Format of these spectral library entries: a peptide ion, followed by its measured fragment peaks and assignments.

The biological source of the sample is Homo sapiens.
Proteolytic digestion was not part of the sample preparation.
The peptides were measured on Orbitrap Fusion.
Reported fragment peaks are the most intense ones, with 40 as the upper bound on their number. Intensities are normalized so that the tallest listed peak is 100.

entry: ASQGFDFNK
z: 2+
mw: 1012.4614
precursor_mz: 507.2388
peak_mz: [839.513, 838.373, 813.482, 752.342, 728.431, 727.342, 716.432, 710.468, 670.319, 625.379, 616.269, 581.340, 563.331, 523.252, 497.321, 487.251, 453.282, 431.156, 430.173, 419.198, 408.225, 407.245, 325.187, 320.125, 263.102, 261.156, 235.108, 233.150, 226.119, 216.098, 212.103, 201.087, 173.092, 159.076, 147.113, 136.076, 132.102, 129.102, 120.081, 102.055]
y: [13, 44, 15, 24, 39, 100, 13, 15, 19, 32, 13, 15, 15, 42, 15, 18, 12, 20, 17, 21, 47, 25, 18, 24, 17, 70, 15, 12, 21, 12, 29, 17, 38, 18, 17, 17, 15, 62, 48, 16]
annotation: [null, "y7-NH3", null, null, null, "y6", null, null, "y5", null, null, null, null, "y4", null, null, null, null, null, "y7-H2O(2+)", "y3", null, null, "internal GFD", "internal FD", "y2", "internal FD-CO", null, null, "internal SQ", null, null, null, "b2", "y1", null, null, "y1-H2O", "imm F", null]
Estimated confidence: 0.99